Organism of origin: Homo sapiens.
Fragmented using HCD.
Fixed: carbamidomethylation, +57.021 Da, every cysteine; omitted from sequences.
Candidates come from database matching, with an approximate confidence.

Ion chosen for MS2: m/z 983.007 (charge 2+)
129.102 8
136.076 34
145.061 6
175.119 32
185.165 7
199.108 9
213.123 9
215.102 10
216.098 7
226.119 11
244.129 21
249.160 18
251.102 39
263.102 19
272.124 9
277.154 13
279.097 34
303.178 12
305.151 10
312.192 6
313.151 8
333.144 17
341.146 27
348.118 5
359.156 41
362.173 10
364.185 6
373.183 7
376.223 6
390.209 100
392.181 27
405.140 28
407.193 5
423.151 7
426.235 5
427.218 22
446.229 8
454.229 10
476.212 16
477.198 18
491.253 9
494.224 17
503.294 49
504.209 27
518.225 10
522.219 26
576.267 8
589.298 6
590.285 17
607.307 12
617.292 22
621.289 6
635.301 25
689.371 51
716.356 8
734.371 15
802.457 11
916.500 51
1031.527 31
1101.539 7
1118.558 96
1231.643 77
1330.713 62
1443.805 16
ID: SGVDYIVISDNLWISQR
Confidence: near certain, 99%
Chemical formula: C88H137N23O28; Share of listed intensity explained: 79%; Protein match: Beta-Ala-His dipeptidase (CNDP1, Q96KN2); Residues: 219-235; Taxon: Homo sapiens; Observed mass: 1963.999 Da
Labelled peaks:
175.119: y1 +R
303.178: y2 +Q
390.209: y3 +S
503.294: y4 +I
689.371: y5 +W
802.457: y6 +L
916.500: y7 +N
1031.527: y8 +D
1118.558: y9 +S
1231.643: y10 +I
1330.713: y11 +V
1443.805: y12 +I
145.061: b2 +SG
244.129: b3 +V
359.156: b4 +D
522.219: b5 +Y
635.301: b6 +I
734.371: b7 +V
373.183: y3-NH3
1101.539: y9-NH3
226.119: b3-H2O
341.146: b4-H2O
504.209: b5-H2O
617.292: b6-H2O
716.356: b7-H2O
494.224: a5
607.307: a6
215.102: internal VD
216.098: internal SQ
249.160: internal YI-CO
251.102: internal DY-CO
272.124: internal GVD
277.154: internal YI
279.097: internal DY
376.223: internal YIV
392.181: internal DYI
491.253: internal VDYI
136.076: Imm-Y